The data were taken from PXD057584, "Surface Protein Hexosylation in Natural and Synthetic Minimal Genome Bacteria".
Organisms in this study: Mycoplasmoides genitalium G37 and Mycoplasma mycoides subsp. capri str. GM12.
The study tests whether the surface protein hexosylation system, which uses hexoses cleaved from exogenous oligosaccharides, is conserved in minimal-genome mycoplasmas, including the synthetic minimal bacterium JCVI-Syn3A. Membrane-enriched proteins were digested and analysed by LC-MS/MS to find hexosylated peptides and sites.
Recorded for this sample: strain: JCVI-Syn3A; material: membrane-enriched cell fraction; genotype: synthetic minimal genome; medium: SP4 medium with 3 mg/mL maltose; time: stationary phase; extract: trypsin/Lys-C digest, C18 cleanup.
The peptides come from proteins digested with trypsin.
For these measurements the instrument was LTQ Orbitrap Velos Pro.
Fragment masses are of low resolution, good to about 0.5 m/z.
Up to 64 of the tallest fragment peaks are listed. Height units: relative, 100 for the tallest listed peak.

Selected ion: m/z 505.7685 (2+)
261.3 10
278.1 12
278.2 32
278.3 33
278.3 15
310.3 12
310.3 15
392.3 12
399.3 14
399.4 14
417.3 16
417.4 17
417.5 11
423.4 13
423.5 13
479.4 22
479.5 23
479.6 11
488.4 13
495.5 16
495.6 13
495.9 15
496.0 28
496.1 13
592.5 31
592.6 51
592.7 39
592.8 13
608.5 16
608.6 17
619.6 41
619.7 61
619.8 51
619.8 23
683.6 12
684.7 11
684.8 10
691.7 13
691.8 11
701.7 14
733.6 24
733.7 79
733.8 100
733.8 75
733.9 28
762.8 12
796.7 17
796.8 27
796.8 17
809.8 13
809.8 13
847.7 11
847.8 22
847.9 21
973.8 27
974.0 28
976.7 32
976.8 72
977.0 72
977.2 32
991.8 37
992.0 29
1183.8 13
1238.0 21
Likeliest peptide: YNNPVLYK
Confidence in the match: very likely, 90%
PTMs: none; Formula: C48H71N11O13; Calculated monoisotopic mass: 1009.5233 Da; Intensity explained: 18%; Backbone bonds with an ion: 5 of 7; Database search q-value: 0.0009; From protein: Glycosyl transferase 2 family protein (TS59_0846, A0AAE2JT07); Location: 260-267; Measured neutral mass: 1009.522 Da
Peak annotations: 310.3 is y2, 423.5 is y3, 619.7 is y5, 733.8 is y6, 847.8 is y7, 278.3 is b2, 392.3 is b3, 701.7 is b6, 261.3 is b2-NH3, 683.6 is b6-H2O